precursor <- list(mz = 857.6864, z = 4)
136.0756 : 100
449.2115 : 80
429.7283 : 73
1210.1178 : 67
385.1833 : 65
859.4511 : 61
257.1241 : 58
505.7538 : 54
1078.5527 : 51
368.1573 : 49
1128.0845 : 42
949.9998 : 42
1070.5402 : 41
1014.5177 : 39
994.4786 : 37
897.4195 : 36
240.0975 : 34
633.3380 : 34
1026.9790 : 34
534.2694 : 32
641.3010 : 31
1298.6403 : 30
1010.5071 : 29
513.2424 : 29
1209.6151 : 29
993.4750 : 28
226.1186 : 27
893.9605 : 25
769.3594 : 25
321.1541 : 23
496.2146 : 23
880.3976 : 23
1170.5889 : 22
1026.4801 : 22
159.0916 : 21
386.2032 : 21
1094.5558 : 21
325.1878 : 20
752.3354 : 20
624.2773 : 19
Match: QQQQQQQLYVQELQQRPDGFVPQVMQQK (99%)
Elemental formula: C148H235N45O47S | Theoretical neutral mass: 3426.7103 Da | Intensity explained: 69% | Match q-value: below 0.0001 | Source protein: Ankyrin repeat domain-containing protein 17 isoform X13 (LOC113496677, A0A7E5VTV8) | Precursor neutral mass: 3426.716 Da
Annotated peaks:
136.0756 : 100 <immonium Y>
449.2115 : 80 <?>
429.7283 : 73 <y7^2>
1210.1178 : 67 <y20^2 13C>
385.1833 : 65 <b3>
859.4511 : 61 <?>
257.1241 : 58 <b2>
505.7538 : 54 <?>
1078.5527 : 51 <y18^2>
368.1573 : 49 <b3-17>
1128.0845 : 42 <y19^2>
949.9998 : 42 <y16^2>
1070.5402 : 41 <?>
1014.5177 : 39 <y17^2>
994.4786 : 37 <?>
897.4195 : 36 <b7>
240.0975 : 34 <b2-17>
633.3380 : 34 <y5>
1026.9790 : 34 <?>
534.2694 : 32 <y4>
641.3010 : 31 <b5>
1298.6403 : 30 <?>
1010.5071 : 29 <b8>
513.2424 : 29 <b4>
1209.6151 : 29 <y20^2>
993.4750 : 28 <b8-17>
226.1186 : 27 <int PQ>
893.9605 : 25 <?>
769.3594 : 25 <b6>
321.1541 : 23 <?>
496.2146 : 23 <b4-17>
880.3976 : 23 <b7-17>
1170.5889 : 22 <?>
1026.4801 : 22 <?>
159.0916 : 21 <?>
386.2032 : 21 <y3-17>
1094.5558 : 21 <?>
325.1878 : 20 <int VPQ>
752.3354 : 20 <b6-17>
624.2773 : 19 <b5-17>

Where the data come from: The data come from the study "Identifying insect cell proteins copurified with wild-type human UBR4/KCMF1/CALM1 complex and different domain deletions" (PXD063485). Taxon: Trichoplusia ni. Experimental condition: strain: High Five cells; material: purified recombinant human UBR4/KCMF1/CALM1 complex with copurified insect proteins; extract: HisTrap affinity and size-exclusion purification. Cleaved with trypsin. Which instrument and fragmentation? Orbitrap Exploris 480 and HCD.